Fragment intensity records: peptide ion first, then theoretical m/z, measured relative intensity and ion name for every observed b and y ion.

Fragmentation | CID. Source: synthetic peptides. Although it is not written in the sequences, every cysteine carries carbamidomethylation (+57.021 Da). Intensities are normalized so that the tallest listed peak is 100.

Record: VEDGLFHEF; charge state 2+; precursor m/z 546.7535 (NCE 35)
166.086 | 2 y1
229.118 | 32 b2
295.129 | 1 y2
344.145 | 10 b3
375.184 | 1 y6^2
399.693 | 1 b7^2
401.167 | 2 b4
432.188 | 13 y3
464.214 | 12 b8^2
497.219 | 3 y8^2
514.251 | 13 b5
579.256 | 34 y4
661.319 | 5 b6
692.340 | 6 y5
749.362 | 19 y6
798.378 | 5 b7
864.389 | 100 y7
927.421 | 6 b8
993.431 | 8 y8

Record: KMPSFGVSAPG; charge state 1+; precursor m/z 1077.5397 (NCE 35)
331.161 | 1 y4
357.195 | 1 b3
430.230 | 1 y5
444.228 | 1 b4
487.251 | 1 y6
591.296 | 3 b5
634.320 | 1 y7
648.317 | 2 b6
721.352 | 3 y8
747.386 | 16 b7
818.404 | 20 y9
834.418 | 11 b8
905.455 | 100 b9
949.445 | 5 y10
1002.508 | 20 b10

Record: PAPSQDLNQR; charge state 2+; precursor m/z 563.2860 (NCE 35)
169.097 | 1 b2
175.119 | 1 y1
266.150 | 1 b3
303.178 | 1 y2
323.169 | 1 y5^2
353.182 | 1 b4
387.199 | 1 y6^2
417.220 | 2 y3
430.715 | 1 y7^2
479.241 | 100 y8^2
481.241 | 1 b5
514.760 | 6 y9^2
530.305 | 4 y4
596.267 | 2 b6
645.331 | 3 y5
709.352 | 1 b7
773.390 | 3 y6
823.394 | 1 b8
860.422 | 2 y7
951.453 | 1 b9
957.475 | 15 y8
1028.512 | 1 y9

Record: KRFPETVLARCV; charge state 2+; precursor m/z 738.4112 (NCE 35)
278.117 | 3 y2
285.203 | 10 b2
359.207 | 3 y6^2
380.211 | 5 b6^2
429.745 | 3 b7^2
432.272 | 7 b3
434.218 | 5 y3
474.253 | 5 y8^2
486.287 | 5 b8^2
505.255 | 8 y4
521.806 | 5 b9^2
522.779 | 5 y9^2
529.325 | 4 b4
596.313 | 4 y10^2
599.856 | 29 b10^2
618.339 | 10 y5
658.367 | 40 b5
674.364 | 66 y11^2
679.872 | 100 b11^2
717.408 | 20 y6
759.415 | 5 b6
818.455 | 39 y7
858.483 | 8 b7
947.498 | 6 y8
971.567 | 15 b8
1042.604 | 15 b9
1044.551 | 49 y9
1191.619 | 50 y10
1198.705 | 1 b10
1347.720 | 4 y11
1358.736 | 1 b11